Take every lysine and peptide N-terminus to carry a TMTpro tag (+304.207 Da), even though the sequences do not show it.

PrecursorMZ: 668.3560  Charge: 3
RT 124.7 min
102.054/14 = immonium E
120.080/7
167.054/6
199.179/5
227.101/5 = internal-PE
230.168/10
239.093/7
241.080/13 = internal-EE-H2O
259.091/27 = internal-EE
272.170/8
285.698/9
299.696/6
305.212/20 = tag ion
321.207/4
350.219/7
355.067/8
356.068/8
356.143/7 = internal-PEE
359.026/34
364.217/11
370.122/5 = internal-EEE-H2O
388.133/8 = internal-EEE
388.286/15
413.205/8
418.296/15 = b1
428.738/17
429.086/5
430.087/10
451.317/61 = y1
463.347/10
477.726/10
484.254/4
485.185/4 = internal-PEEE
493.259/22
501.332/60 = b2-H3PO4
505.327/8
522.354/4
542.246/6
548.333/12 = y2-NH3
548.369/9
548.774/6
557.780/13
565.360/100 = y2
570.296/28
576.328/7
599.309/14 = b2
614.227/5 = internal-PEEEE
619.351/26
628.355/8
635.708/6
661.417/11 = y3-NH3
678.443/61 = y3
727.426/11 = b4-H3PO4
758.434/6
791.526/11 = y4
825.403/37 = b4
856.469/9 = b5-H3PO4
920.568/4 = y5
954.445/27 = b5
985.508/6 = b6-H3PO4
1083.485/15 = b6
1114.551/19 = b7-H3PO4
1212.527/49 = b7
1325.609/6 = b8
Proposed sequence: LT[Phospho]PEEEEILNK (prob. 99%)
PTMs: phosphorylation on T2 | Formula: C73[13C]14H146N15[15N]4O31P | Calculated monoisotopic mass: 2002.0521 Da | Precursor error: -2.9 ppm

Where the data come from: Sample details: fraction: 7. enzyme=trypsin. Acquired with HCD fragmentation.